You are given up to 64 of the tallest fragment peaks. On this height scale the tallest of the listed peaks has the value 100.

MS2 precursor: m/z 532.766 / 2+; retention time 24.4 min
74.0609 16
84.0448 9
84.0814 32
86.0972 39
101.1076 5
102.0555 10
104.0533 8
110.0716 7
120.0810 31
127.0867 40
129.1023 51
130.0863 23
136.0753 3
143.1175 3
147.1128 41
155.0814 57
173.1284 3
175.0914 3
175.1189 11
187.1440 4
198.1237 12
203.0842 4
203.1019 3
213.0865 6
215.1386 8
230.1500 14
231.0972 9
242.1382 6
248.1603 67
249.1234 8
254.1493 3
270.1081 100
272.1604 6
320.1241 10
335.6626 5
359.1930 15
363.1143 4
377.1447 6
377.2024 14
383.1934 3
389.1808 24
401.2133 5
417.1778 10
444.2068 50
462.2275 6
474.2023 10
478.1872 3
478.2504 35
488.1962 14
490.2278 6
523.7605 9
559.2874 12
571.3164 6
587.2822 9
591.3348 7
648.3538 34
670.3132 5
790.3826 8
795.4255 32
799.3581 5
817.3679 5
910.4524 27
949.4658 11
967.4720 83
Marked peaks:
74.0609	imm T
84.0448	imm E-H2O
84.0814	imm K-NH3
86.0972	imm L/I
101.1076	imm K
102.0555	imm E
120.0810	imm F
127.0867	a2
129.1023	y1-H2O
130.0863	y1-NH3
147.1128	y1
155.0814	b2
187.1440	internal LT-CO
203.1019	internal TE-CO
213.0865	internal TE-H2O
215.1386	internal LT
230.1500	y2-H2O
231.0972	internal TE
248.1603	y2
254.1493	internal GLT-H2O
270.1081	b3
272.1604	internal GLT
320.1241	internal GDF
359.1930	y3-H2O
377.1447	internal GDFG
377.2024	y3
389.1808	a4
417.1778	b4
474.2023	b5
478.2504	y4
523.7605	precursor-H2O++
559.2874	a6
587.2822	b6
591.3348	y5
648.3538	y6
670.3132	b7-H2O
795.4255	y7
799.3581	b8-H2O
817.3679	b8
910.4524	y8
949.4658	y9-H2O
967.4720	y9
Sequences that fit:
1. PGDFGLTETK (confidence 0.99)
PTMs: none; Matched intensity: 84%; Bonds covered: 9 of 9; Neutral mass: 1063.517 Da; Stretches of unproven order: none

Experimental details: In terms of species, the sample is from Myxococcus xanthus DK 1622. Recorded for this sample: strain: DK1622 derivative. Protease: trypsin. These spectra were measured on Q Exactive.